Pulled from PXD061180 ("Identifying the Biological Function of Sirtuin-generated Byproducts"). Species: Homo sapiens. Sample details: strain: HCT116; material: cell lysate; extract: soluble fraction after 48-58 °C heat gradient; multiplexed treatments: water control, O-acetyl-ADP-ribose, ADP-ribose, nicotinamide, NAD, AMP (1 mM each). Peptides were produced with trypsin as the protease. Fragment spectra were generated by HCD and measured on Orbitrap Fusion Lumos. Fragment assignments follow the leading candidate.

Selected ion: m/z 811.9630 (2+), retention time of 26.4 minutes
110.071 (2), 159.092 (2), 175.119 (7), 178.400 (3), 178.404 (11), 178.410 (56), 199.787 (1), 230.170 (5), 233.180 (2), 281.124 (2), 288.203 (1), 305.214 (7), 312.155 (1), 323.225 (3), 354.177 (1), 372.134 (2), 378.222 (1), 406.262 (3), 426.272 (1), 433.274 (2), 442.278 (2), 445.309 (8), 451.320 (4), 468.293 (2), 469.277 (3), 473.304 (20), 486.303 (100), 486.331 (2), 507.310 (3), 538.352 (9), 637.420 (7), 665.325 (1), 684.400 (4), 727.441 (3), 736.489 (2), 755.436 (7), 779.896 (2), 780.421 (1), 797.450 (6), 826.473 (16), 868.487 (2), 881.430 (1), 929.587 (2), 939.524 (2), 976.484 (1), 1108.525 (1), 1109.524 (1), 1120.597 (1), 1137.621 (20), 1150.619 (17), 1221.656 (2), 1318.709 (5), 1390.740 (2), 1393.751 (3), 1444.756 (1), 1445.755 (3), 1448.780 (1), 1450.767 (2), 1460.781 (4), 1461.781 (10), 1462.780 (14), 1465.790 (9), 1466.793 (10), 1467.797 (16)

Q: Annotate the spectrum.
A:
175.12  y1
288.20  y2
305.21  whole tag
312.16  internal PVD
354.18  internal APNA
445.31  a2
468.29  y4-H2O
469.28  y4-NH3
473.30  b2
486.30  y4
684.40  b4
727.44  a5
755.44  b5
780.42  y7-NH3
797.45  y7
826.47  b6
868.49  y8
939.52  y9
1120.60  b9-NH3
1137.62  b9
1150.62  y11
1221.66  y12

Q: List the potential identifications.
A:
1) (tmtpro)-PAPNAAPVDPTLR: 0.99

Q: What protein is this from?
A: Parafibromin (CDC73, Q6P1J9), residues 269 to 281.

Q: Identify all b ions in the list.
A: b2, b4, b5, b6 and b9.

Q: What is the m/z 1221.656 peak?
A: Identity of m/z 1221.656: y12 - the last 12 residues (APNAAPVDPTLR), charge 1+.